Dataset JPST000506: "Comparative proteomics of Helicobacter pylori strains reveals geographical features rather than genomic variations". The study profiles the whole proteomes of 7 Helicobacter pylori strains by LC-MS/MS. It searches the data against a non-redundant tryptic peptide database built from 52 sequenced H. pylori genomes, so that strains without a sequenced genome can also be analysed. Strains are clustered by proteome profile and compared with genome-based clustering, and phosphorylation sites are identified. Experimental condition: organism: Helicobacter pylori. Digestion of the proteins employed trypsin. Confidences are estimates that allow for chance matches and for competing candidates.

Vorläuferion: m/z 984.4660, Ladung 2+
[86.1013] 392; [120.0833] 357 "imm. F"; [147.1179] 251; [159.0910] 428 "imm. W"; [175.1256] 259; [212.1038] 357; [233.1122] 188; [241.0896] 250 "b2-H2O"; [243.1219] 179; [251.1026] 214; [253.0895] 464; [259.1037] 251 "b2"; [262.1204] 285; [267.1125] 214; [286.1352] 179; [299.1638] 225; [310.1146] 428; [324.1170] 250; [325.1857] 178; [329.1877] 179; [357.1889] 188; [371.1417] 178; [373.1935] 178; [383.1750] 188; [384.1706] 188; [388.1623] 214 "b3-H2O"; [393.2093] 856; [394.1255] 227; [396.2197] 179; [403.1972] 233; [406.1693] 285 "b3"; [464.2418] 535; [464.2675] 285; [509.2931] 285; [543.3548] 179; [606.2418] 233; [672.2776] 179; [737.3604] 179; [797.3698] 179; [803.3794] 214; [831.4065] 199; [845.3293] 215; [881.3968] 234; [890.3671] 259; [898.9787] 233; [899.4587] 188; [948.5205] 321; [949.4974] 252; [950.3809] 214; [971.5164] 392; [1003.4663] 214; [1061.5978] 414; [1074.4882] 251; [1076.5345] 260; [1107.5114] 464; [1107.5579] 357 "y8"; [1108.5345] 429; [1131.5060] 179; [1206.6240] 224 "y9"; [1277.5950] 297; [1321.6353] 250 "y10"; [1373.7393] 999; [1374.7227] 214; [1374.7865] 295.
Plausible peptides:
* (+57.02)-NSFLQDVPYWMLQNR - 0.35
Precursor neutral mass: 1966.917 Da